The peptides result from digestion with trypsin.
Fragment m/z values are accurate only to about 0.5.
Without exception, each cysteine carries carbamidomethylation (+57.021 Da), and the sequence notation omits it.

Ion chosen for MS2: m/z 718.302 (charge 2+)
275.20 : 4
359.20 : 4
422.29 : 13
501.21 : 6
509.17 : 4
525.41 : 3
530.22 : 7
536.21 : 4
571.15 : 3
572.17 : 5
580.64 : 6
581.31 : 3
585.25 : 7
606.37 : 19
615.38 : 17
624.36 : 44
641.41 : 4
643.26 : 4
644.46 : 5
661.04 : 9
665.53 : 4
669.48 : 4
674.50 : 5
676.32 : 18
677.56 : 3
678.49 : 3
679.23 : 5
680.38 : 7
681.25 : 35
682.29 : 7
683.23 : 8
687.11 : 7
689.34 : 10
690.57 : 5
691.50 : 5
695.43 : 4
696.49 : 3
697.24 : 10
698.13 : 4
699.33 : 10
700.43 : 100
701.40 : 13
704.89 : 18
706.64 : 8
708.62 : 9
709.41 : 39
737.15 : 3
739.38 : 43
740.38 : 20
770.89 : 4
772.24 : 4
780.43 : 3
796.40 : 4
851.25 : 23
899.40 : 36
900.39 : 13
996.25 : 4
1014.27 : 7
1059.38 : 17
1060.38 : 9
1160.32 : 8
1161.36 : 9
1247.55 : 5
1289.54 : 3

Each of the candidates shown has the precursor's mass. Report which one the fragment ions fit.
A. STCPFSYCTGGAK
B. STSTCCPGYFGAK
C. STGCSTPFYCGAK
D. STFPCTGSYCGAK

Candidate B.

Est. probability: 99%
Identified fragments:
275.20  y3+
359.20  b4-H2O+
422.29  y4+
509.17  a5+
530.22  y9++
585.25  y5+
615.38  y11-H2O++
624.36  y11++
679.23  b6-H2O+
697.24  b6+
698.13  b6+ isotope
709.41  p-H2O++
739.38  y7+
740.38  y7+ isotope
851.25  b8+
899.40  y8+
900.39  y8+ isotope
996.25  b9-H2O+
1014.27  b9+
1059.38  y9+
1060.38  y9+ isotope
1161.36  b10+
1247.55  y11+
1289.54  b12+